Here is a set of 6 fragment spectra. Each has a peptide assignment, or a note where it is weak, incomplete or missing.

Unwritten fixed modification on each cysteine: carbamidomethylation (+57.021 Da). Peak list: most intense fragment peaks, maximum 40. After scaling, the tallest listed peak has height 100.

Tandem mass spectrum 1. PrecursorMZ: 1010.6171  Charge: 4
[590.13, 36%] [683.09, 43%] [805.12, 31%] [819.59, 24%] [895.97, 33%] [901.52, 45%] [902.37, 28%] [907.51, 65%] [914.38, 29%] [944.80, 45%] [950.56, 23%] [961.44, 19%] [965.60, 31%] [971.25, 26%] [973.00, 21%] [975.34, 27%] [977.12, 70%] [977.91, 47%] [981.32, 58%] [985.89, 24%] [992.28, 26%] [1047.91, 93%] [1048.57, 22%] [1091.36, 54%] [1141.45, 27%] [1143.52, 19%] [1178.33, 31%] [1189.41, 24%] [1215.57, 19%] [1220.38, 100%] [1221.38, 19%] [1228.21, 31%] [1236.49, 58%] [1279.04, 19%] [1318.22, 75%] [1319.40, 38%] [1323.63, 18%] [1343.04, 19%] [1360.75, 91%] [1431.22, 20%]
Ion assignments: 1220.38 b(11)-H3PO4, 1047.91 y(20)²⁺, 1360.75 y(26)²⁺, 1318.22 b(11), 1091.36 b(10)-H3PO4, 1319.40 b(11) 13C, 590.13 y(7), 1178.33 y(12), 1189.41 b(10), 985.89 precursor-H3PO4⁴⁺, 1221.38 b(11)-H3PO4 13C, 1215.57 b(21)²⁺
Potential peptides: {"AEDEEDAS[Phospho]DFEPEENGVEEDIDEGEDDENDNSGGAGK selected as M+2": "70%", "AEDEEDAS[Phospho]DFEPEEN[Deamidated]GVEEDIDEGEDDENDNSGGAGK selected as M+1": "20%"}

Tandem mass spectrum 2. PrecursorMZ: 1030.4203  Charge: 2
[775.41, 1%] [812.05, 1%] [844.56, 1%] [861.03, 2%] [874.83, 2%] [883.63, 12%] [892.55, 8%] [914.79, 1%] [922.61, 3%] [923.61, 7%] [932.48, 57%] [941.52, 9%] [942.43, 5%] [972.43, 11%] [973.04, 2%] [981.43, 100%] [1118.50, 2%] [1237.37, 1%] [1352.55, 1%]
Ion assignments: 981.43 precursor-H3PO4²⁺, 1118.50 b(9), 844.56 y(7)-H3PO4, 775.41 y(6)
Potential peptides: {"LKDLS[Phospho]AS[Phospho]QDS[Phospho]TKEELR": "70%", "LKDLS[Phospho]AS[Phospho]QDST[Phospho]KEELR": "5%", "other": "25%"}

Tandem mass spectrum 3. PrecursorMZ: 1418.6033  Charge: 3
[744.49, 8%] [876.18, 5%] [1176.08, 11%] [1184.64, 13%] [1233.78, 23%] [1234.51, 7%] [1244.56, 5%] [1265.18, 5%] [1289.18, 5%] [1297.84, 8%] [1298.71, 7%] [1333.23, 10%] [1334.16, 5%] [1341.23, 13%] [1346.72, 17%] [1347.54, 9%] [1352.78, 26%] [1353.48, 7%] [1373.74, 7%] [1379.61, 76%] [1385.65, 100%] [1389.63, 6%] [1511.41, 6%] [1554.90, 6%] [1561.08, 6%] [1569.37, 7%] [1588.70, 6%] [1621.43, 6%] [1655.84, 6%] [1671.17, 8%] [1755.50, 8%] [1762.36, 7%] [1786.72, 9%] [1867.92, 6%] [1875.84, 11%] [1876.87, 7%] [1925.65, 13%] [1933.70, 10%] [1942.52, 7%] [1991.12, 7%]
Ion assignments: 1385.65 precursor-H3PO4³⁺, 1379.61 y(35)³⁺, 1925.65 b(33)²⁺, 1333.23 y(22)²⁺, 1786.72 b(16), 1755.50 b(30)²⁺, 744.49 y(6), 1671.17 y(29)-H3PO4²⁺, 1234.51 y(20)²⁺, 1991.12 b(35)-H3PO4²⁺, 1942.52 b(34)-H3PO4²⁺, 1655.84 y(28)²⁺, 1289.18 y(21)-H2O²⁺, 1244.56 b(11)
Potential peptides: {"DIDILEDEGDEDEVAKPEEFDVKS[Phospho]N[Deamidated]S[Phospho]SNLDLEVMPR selected as M+1": "55%", "DIDILEDEGDEDEVAKPEEFDVKS[Phospho]NS[Phospho]SN[Deamidated]LDLEVMPR selected as M+1": "35%"}

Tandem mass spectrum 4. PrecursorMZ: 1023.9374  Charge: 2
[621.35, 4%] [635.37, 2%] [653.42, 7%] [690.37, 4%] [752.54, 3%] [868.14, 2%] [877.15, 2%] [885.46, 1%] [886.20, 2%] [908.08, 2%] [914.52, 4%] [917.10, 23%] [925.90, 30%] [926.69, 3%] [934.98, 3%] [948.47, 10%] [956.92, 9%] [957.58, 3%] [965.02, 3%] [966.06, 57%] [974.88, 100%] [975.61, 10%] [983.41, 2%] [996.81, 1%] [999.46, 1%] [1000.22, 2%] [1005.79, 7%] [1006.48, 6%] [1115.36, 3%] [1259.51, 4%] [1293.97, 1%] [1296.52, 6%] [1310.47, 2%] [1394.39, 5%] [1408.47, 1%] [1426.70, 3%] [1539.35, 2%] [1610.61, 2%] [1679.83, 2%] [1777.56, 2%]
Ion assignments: 974.88 precursor-H3PO4²⁺, 948.47 y(9), 653.42 y(6), 1296.52 b(12)-H3PO4, 1394.39 b(12), 914.52 b(8)-H2O, 621.35 b(5), 690.37 b(6)-H3PO4, 1259.51 y(12), 1115.36 y(10), 752.54 y(7), 1426.70 y(13), 1610.61 y(15), 1679.83 y(16)-H3PO4, 1408.47 y(13)-H2O
Potential peptides: {"RLS[Phospho]ALS[Phospho]GSS[Phospho]PVVNFGTSK": "75%", "RLS[Phospho]ALS[Phospho]GS[Phospho]SPVVNFGTSK": "15%", "RLS[Phospho]ALSGS[Phospho]S[Phospho]PVVNFGTSK": "5%"}

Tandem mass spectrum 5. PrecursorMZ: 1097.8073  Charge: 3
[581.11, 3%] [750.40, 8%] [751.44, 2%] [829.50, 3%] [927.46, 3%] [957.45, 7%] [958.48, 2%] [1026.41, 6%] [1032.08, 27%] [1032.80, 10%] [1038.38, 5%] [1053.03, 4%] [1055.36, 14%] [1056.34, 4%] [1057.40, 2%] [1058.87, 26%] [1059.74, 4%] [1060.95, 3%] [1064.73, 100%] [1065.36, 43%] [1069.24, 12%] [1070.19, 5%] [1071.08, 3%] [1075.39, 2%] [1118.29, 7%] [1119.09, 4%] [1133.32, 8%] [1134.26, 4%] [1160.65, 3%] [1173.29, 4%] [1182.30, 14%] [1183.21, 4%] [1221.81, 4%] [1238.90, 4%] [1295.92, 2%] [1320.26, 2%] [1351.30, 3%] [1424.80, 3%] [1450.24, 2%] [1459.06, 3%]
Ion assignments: 1064.73 precursor-H3PO4³⁺, 1065.36 b(19)²⁺, 1055.36 b(9), 1182.30 y(21)²⁺, 1069.24 y(19)-H3PO4²⁺ or y(18)²⁺, 1133.32 y(21)-H3PO4²⁺, 750.40 y(6), 1118.29 y(19)²⁺, 957.45 b(9)-H3PO4, 1038.38 b(9)-NH3, 1056.34 b(9) 13C, 1221.81 b(22)-H3PO4²⁺, 829.50 b(7)-H3PO4, 1160.65 y(9), 927.46 b(7), 958.48 b(9)-H3PO4 13C, 1450.24 b(25)²⁺, 1295.92 y(23)²⁺, 751.44 y(6) 13C
Potential peptides: {"KFS[Phospho]EQNIGAPPSYEEAVSDSRS[Phospho]PVYSER selected as M+2": "65%", "KFS[Phospho]EQNIGAPPSYEEAVSDS[Phospho]RSPVYSER selected as M+2": "10%", "other": "25%"}

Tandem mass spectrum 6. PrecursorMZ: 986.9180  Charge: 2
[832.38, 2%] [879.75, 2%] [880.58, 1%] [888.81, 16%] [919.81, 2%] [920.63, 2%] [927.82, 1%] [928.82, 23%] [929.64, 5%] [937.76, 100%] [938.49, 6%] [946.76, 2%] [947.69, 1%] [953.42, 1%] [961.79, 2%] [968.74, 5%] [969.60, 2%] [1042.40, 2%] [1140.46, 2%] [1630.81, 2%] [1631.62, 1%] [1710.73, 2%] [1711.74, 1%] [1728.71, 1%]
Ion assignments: -
Potential peptides: unidentified

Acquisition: The sample material stems from Arabidopsis thaliana. Cleavage enzyme: trypsin. Spectra were acquired on LTQ Orbitrap. MS2 resolution: low (0.5 m/z tolerance).